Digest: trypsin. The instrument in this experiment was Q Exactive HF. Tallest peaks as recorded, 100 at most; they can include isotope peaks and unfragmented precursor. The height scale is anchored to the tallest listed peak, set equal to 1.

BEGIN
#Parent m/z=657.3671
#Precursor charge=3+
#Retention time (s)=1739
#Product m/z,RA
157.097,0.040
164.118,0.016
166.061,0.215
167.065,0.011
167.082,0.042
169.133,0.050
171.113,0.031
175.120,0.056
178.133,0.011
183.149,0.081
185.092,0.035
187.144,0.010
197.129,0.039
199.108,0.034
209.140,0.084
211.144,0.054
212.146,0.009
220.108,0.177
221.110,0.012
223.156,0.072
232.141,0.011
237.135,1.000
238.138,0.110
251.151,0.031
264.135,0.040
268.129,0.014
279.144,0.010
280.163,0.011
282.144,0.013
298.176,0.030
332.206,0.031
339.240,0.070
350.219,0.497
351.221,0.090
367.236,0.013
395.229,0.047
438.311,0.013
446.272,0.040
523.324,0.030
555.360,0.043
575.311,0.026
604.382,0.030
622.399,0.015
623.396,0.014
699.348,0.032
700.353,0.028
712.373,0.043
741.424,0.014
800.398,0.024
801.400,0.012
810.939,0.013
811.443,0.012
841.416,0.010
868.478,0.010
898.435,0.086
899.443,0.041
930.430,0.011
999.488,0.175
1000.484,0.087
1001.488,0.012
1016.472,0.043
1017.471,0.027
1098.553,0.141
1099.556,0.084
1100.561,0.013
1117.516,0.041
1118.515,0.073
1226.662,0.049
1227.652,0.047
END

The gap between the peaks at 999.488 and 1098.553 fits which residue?
Between the peaks lies a gap of 99.065, matching valine (V), for which the residue mass is 99.068.

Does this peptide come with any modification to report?
No reportable modification.

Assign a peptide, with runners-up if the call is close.
1) VHIPSPIKVTGEHEATVR (0.99)

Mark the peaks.
y1 (175.120); y4 (446.272); y5 (575.311); y6 (712.373); y7 (841.416); y8 (898.435); y9 (999.488); y10 (1098.553); y15^2+ (810.939); b2 (237.135); b3 (350.219); b3-18 (332.206); a2 (209.140); int PS-28 (157.097); int PS-18 (167.082); int IP-28 (183.149); int PS (185.092); int IP (211.144); int HI-28 (223.156); int HI (251.151); int PSP-18 (264.135); int IPS-18 (280.163); int PSP (282.144); int IPS (298.176); int PIK (339.240); int IPSP (395.229); int PIKV (438.311); int PSPIK (523.324); int IP iso1 (212.146); b2 iso1 (238.138); b3 iso1 (351.221); y15^2+ iso1 (811.443); y8 iso1 (899.443); y9 iso1 (1000.484); y9 iso2 (1001.488); y10 iso1 (1099.556); y10 iso2 (1100.561)

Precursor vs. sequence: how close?
A theoretical m/z of 657.3654 puts the error at +2.5 ppm.

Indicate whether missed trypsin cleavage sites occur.
1, on the C-terminal side of K8.

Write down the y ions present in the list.
y1, y4, y5, y6, y7, y8, y9, y10 and y15.

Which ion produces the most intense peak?
The ion observed at m/z 237.135 is b2. It represents the first 2 residues (VH), charge 1+.